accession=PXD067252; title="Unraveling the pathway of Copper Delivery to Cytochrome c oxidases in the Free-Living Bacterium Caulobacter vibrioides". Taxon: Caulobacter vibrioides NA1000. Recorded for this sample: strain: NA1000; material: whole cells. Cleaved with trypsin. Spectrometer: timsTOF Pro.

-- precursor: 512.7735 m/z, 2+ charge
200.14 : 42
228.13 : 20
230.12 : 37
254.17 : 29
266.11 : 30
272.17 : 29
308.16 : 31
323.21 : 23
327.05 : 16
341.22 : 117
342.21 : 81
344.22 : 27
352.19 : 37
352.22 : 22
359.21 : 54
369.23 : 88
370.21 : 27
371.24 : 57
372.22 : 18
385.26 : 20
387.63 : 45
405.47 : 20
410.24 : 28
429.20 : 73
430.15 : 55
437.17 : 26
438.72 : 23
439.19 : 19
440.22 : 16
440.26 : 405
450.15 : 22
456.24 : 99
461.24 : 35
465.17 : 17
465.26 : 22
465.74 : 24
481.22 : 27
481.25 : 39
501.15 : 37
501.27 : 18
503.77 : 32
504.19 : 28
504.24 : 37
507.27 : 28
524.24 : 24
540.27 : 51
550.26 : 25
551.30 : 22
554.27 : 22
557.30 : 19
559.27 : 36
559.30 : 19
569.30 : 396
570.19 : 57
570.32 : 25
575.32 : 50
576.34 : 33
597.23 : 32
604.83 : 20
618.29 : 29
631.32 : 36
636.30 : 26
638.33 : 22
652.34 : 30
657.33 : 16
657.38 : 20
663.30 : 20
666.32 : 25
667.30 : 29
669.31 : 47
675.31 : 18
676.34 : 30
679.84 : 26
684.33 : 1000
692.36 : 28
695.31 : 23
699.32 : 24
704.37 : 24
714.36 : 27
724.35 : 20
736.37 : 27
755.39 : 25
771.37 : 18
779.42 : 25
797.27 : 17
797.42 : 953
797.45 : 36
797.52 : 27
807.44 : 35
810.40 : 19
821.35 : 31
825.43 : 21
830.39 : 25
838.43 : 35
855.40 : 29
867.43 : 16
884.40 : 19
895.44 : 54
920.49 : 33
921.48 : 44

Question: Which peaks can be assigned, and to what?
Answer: y2 +PR = 272.17 | y3 +P = 369.23 | y4 +A = 440.26 | y5 +E = 569.30 | y6 +D = 684.33 | y7 +L = 797.42 | b3 +NLL = 341.22 | b4 +D = 456.24 | y3-17 = 352.19 | y6-18 = 666.32 | y6-17 = 667.30 | y7-18 = 779.42 | b3-18 = 323.21 | a2 = 200.14 | p-18^2 = 503.77

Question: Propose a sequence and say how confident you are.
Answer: NLLDEAPPR
Probability: 99%